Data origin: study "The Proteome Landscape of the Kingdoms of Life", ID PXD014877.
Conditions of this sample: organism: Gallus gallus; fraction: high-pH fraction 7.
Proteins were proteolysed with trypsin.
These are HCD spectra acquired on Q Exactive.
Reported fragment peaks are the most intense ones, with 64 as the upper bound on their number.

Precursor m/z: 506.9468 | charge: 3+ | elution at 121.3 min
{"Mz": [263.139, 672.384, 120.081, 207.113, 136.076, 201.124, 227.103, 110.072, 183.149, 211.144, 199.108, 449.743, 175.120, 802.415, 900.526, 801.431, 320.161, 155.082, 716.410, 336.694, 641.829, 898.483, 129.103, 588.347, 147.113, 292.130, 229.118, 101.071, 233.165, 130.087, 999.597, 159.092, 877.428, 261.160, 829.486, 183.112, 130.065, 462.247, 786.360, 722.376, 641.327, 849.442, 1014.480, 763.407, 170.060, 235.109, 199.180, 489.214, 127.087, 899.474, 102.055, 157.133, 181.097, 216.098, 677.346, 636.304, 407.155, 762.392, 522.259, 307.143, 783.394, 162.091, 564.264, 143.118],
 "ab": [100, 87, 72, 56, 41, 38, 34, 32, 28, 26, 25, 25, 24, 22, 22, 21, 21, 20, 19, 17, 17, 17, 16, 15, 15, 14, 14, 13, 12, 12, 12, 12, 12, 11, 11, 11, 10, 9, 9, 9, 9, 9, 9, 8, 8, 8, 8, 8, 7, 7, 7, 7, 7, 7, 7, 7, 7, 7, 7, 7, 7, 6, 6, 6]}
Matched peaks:
  175.12 y1+
  588.35 y4+
  716.41 y5+
  829.49 y6+
  900.53 y7+
  999.60 y8+
  229.12 b2+
  201.12 a2+
  101.07 imm(Q)
  136.08 imm(Y)
Assignment: LDYQVALQNLK(cm)R (prob. 70%)